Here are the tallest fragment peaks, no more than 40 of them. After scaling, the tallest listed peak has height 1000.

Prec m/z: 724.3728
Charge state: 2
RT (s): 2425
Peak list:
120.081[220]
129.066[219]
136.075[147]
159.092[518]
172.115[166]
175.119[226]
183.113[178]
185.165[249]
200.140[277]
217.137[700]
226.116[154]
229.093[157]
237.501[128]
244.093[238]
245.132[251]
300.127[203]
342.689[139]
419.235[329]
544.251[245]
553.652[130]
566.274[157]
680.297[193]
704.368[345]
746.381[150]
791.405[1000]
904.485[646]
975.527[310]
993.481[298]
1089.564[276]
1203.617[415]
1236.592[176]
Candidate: MINNALSGVEPFR (confidence 99%)
Chemical formula: C63H102N18O19S
Precursor error: +1.5 ppm
Backbone bonds with an ion: 8 of 12
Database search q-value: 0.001
Measured neutral mass: 1446.731 Da
Fragment annotation: 175.12 -> y1 | 419.24 -> y3 | 704.37 -> y6 | 791.41 -> y7 | 904.49 -> y8 | 975.53 -> y9 | 1089.56 -> y10 | 1203.62 -> y11 | 245.13 -> b2 | 544.25 -> b5 | 217.14 -> a2 | 229.09 -> int. NN | 300.13 -> int. NNA | 120.08 -> imm(F)

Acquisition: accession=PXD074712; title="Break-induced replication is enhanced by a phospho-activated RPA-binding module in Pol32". The study covers Escherichia coli and Saccharomyces cerevisiae. Trx-Pol32 RBM kinase reactions were reduced with TCEP, alkylated with iodoacetamide, desalted, digested with trypsin, cleaned up on C18, with optional TiO2 phosphopeptide enrichment. nanoLC on PepMap Neo C18, Orbitrap Exploris 480 with FAIMS, DDA HCD. Digestion of the proteins employed trypsin. The measurements used Orbitrap Exploris 480 as the mass spectrometer and HCD for fragmentation.